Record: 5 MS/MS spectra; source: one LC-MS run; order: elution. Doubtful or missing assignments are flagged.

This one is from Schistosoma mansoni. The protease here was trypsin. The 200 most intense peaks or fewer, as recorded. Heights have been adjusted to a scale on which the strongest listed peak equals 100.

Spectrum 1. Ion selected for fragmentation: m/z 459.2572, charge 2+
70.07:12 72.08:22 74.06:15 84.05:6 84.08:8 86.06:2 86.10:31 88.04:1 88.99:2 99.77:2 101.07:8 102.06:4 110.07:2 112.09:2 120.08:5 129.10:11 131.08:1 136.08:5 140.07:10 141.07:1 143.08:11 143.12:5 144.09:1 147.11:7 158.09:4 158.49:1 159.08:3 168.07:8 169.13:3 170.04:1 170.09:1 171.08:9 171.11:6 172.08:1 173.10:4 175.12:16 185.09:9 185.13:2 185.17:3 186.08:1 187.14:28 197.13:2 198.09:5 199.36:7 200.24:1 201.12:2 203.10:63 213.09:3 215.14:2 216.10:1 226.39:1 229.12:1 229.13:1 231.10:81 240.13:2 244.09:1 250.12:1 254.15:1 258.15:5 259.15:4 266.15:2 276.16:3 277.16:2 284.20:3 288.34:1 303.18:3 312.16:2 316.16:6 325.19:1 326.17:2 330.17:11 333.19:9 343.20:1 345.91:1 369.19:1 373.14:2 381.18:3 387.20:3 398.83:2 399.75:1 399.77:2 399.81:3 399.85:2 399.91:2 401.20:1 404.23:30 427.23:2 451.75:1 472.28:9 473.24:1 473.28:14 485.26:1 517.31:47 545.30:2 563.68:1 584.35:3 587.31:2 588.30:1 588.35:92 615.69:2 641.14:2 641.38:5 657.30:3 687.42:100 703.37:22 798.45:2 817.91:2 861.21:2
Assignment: TEVALASAR
Probability correct: 99%
Other candidates: none
Intensity explained: 66%
Organism: Schistosoma mansoni
Residues whose order the peaks leave open: T1-E2, S7-A8
Annotated peaks:
y7: 687.42
y6: 588.35
b2: 231.10
a2: 203.10
y5: 517.31
imm. L/I: 86.10
y4: 404.23
imm. V: 72.08
y1: 175.12
a1: 74.06
b3: 330.17
y3: 333.19
imm. E-H2O: 84.05
y3-NH3: 316.16
int VA: 171.11
int VA-CO: 143.12
imm. E: 102.06
y1-NH3: 158.09
int AS: 159.08
b2-H2O: 213.09
y4-NH3: 387.20
int VAL: 284.20
y8-H2O: 798.45
b3-H2O: 312.16
int EV-CO: 201.12
imm. R-NH3: 112.09
int AL: 185.13
y2-NH3: 229.13
int ALAS: 343.20
b4: 401.20
int AS-CO: 131.08
int EV: 229.12
int AS-H2O: 141.07

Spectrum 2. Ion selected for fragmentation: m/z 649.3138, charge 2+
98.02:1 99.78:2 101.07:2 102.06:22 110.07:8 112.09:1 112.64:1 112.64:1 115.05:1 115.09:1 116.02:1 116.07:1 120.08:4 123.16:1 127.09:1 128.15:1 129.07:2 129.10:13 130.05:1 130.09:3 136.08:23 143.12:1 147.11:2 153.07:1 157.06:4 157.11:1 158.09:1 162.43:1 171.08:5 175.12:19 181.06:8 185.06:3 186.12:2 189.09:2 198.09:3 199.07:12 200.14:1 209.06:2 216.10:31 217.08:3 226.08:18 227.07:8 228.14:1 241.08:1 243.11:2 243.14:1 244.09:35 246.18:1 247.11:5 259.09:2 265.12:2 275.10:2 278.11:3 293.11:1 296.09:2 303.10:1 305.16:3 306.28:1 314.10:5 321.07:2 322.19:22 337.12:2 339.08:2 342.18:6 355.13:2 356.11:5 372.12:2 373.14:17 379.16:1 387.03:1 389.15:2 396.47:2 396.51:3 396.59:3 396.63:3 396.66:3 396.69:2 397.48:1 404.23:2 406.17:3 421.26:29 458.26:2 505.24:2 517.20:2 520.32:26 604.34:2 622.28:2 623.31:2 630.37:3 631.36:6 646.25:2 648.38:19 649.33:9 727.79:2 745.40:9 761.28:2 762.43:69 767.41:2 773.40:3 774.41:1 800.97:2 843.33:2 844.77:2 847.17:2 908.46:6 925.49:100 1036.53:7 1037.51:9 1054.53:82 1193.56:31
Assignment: NEEYNQVVFR
Probability correct: 99%
Other candidates: none
Intensity explained: 72%
Organism: Schistosoma mansoni
Residues whose order the peaks leave open: N1-E2, N5-Q6
Annotated peaks:
y7: 925.49
y8: 1054.53
y6: 762.43
b2: 244.09
a2: 216.10
y3: 421.26
y4: 520.32
imm. Y: 136.08
y2: 322.19
imm. E: 102.06
y1: 175.12
b2-H2O: 226.08
b3: 373.14
y6-NH3: 745.40
y8-NH3: 1037.51
b2-NH3: 227.07
y8-H2O: 1036.53
y5-NH3: 631.36
y7-NH3: 908.46
int NQV: 342.18
b3-NH3: 356.11
imm. F: 120.08
int YNQ: 406.17
y2-NH3: 305.16
int YN: 278.11
int EY-CO: 265.12
int NQ: 243.11
b6-NH3: 761.28
int EY-H2O: 275.10
int YNQV: 505.24
y3-NH3: 404.23
int EE: 259.09
imm. Q: 101.07
b3-H2O: 355.13
int QV: 228.14
int QV-CO: 200.14
int EY: 293.11
y1-NH3: 158.09
int EE-H2O: 241.08
y1-H2O: 157.11
imm. R-NH3: 112.09

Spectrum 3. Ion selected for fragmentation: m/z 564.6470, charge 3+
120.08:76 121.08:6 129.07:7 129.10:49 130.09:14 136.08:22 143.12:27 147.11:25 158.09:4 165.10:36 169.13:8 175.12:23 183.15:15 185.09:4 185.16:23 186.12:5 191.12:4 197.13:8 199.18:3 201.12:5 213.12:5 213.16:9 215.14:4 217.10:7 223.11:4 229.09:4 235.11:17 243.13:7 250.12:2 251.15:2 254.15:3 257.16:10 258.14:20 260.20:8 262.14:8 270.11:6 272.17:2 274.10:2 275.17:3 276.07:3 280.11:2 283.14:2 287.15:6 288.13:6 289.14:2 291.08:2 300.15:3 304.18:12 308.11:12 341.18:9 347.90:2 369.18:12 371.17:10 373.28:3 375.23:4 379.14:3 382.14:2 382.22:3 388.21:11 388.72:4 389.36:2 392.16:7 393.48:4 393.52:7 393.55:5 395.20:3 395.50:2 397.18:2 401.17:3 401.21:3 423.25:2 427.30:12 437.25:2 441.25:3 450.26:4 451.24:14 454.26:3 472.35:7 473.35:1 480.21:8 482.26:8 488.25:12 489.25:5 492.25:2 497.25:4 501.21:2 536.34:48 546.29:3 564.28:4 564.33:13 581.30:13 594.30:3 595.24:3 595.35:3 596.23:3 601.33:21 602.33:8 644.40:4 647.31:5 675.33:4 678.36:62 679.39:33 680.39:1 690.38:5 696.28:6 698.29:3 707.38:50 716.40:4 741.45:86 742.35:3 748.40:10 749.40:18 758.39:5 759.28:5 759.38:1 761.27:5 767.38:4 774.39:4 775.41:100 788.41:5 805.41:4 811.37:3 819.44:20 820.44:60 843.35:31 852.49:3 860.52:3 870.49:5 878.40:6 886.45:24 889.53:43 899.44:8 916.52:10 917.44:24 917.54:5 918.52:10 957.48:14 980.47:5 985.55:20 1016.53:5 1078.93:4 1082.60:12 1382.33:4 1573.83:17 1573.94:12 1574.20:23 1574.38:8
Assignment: GPARDPLPLPPSVGYR
Probability correct: 90%
Other candidates: none
Intensity explained: 23%
Organism: Schistosoma mansoni
Residues whose order the peaks leave open: G1-R4, P8-L9, S12-V13, G14-Y15
Annotated peaks:
y7: 775.41
y6: 678.36
b7: 707.38
a7: 679.39
y1: 175.12
imm. Y: 136.08
y9: 985.55
y5: 581.30
y7^2: 388.21
int PSVG: 341.18
y7-NH3: 758.39
y8-H2O: 870.49
b5: 497.25
y1-NH3: 158.09
b9-H2O^2: 450.26
b4: 382.22
b6: 594.30
y3: 395.20
a7 isotope: 680.39
Further peaks fit a co-eluting peptide: SGLEPGDVILK, 2+, precursor 564.32. Ions: y1 147.11, b3 258.14, y2 260.20, y3 373.28, y4 472.35, y6 644.40, y7 741.45

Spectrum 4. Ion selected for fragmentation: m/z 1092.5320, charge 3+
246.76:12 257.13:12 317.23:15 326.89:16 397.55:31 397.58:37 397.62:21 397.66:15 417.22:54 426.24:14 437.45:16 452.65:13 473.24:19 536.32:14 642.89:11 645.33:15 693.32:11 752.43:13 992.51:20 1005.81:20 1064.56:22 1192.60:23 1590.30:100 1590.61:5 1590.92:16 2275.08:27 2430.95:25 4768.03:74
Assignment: ATSNVFGM(ox)FPQNQIQEFKEAFSLIDQNR
Probability correct: 60%
Other candidates: something else (40%)
Annotated peaks:
y3: 417.22
y10: 1192.60
y8: 992.51
b5: 473.24
y5: 645.33

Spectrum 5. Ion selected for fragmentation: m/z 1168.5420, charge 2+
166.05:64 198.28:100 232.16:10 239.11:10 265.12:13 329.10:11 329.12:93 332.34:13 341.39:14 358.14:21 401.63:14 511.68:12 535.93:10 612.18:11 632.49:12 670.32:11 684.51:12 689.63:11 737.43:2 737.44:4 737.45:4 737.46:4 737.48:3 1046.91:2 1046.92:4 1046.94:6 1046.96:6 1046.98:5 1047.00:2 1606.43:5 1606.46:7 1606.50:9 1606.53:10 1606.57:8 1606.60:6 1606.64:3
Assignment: NDQLQALFTESEFVNSALYM(ox)
Probability correct: 60%
Other candidates: something else (40%)
Annotated peaks:
y2: 329.12
y1: 166.05
b3: 358.14
y2-CH4SO: 265.12
b6: 670.32